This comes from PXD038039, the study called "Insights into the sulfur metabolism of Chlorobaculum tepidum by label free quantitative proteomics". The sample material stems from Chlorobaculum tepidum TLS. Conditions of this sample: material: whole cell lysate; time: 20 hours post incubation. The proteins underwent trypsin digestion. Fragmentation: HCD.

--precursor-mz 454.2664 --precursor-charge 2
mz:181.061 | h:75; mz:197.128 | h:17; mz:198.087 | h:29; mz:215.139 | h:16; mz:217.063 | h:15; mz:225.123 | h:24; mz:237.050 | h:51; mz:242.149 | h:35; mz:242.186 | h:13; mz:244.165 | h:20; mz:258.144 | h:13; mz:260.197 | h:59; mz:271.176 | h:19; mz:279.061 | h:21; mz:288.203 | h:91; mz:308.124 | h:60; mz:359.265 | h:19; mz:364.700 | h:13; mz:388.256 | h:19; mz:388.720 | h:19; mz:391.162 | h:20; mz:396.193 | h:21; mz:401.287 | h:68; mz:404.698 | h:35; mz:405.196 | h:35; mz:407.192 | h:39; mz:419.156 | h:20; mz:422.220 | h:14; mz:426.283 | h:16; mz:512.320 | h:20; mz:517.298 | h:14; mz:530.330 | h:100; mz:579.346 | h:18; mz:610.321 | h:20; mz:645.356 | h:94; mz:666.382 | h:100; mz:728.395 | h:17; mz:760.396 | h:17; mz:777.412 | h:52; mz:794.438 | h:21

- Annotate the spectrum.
  y2 +LK 260.197 | y3 +V 359.265 | y5 +GY 579.346 | y6 +S 666.382 | y7 +Q 794.438 | b2 +IQ 242.149 | y2-H2O 242.186 | y7-NH3 777.412 | y7-H2O 2+ 388.720 | b2-NH3 225.123 | internal SGY 308.124 | internal SGYV 407.192

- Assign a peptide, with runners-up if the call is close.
  #1 IQSGYVLK (99%)

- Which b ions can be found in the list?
  b2.

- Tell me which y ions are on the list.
  y2, y3, y5, y6 and y7.